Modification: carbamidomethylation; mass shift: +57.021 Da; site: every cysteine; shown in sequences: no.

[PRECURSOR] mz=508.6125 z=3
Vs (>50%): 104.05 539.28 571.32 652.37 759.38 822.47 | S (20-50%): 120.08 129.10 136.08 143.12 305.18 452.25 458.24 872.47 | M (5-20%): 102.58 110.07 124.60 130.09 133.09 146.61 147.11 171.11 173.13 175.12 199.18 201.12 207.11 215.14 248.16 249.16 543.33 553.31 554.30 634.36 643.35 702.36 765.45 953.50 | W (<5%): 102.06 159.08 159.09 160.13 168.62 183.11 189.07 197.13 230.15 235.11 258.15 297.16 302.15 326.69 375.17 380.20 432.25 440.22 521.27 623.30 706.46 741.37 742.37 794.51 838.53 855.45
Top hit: KGQSGLMGLLSFGTK - 99%
Elemental formula: C67H114N18O20S
Precursor error: -1.4 ppm
Matched intensity: 83%
Cleavages seen: 10 of 14
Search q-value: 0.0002
Protein: Archaic translocase outer mitochondrial membrane 40 (Tb09.211.1240, Q38E31)
Location: 277-291
Observed mass: 1522.816 Da
Residues the ladder does not order: K1-G5
Interpreted peaks: y1 = 147.11; y2 = 248.16; y3 = 305.18; y4 = 452.25; y5 = 539.28; y6 = 652.37; y6^2+ = 326.69; y7 = 765.45; y8 = 822.47; b5 = 458.24; b6 = 571.32; b7 = 702.36; b8 = 759.38; b8^2+ = 380.20; b9 = 872.47; y1-H2O = 129.10; y1-NH3 = 130.09; y2-H2O = 230.15; y5-H2O = 521.27; y6-H2O = 634.36; b3-NH3 = 297.16; b5-H2O = 440.22; b6-H2O = 553.31; b6-NH3 = 554.30; b8-H2O = 741.37; b9-NH3 = 855.45; a6 = 543.33; int GL-CO = 143.12; int GT = 159.08; int GL = 171.11; int LS-CO = 173.13; int LS-H2O = 183.11; int MG = 189.07; int LS = 201.12; int SF-CO = 207.11; int SF = 235.11; int SGL = 258.15; int GLM = 302.15; imm(M) = 104.05; imm(F) = 120.08

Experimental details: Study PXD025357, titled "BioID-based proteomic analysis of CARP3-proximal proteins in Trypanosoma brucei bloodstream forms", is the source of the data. The sample was sourced from Trypanosoma brucei. Cleaved with trypsin. The instrument was Q Exactive. Peaks come from MaxQuant's processed lists, in which most multiply charged fragments are given as 1+.